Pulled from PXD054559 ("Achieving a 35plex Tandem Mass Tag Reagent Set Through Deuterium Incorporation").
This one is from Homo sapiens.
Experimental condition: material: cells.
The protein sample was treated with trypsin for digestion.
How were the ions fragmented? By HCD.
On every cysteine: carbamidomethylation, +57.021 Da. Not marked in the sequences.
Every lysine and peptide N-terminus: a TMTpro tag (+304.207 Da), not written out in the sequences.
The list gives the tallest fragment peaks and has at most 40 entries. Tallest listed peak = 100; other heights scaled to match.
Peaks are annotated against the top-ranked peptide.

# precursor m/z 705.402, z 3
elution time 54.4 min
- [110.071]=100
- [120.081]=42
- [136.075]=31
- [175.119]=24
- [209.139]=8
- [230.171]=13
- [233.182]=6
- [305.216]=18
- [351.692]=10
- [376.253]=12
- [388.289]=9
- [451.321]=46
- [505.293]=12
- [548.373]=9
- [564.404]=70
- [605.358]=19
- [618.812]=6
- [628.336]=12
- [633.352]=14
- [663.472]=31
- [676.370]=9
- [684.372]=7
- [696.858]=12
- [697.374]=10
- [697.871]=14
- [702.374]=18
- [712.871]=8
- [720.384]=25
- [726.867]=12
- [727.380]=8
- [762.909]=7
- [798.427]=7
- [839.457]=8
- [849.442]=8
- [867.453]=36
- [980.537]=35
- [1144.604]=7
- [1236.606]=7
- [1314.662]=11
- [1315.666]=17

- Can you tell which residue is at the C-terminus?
  Lysine [K].

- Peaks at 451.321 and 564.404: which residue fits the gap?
  The spacing of 113.083 matches leucine or isoleucine (L/I), whose residue mass is 113.084.

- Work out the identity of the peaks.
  {"y1": 451.32, "y2": 564.40, "y3": 663.47, "b1": 376.25, "b2": 505.29, "b3": 633.35, "b4": 720.38, "b5": 867.45, "b6": 980.54, "b9": 1314.66, "b4-H2O": 702.37, "b5-H2O": 849.44, "a3": 605.36, "a5": 839.46, "immonium H": 110.07, "immonium F": 120.08, "immonium Y": 136.08, "intact tag": 305.22, "b9+i": 1315.67}

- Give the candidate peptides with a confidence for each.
  AEQSFLYGNHVLK
Match confidence: 99%

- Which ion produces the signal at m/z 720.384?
  At m/z 720.384: b4, corresponding to the first 4 residues (AEQS), charge 1+.

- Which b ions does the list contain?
  b1, b2, b3, b4, b5, b6 and b9.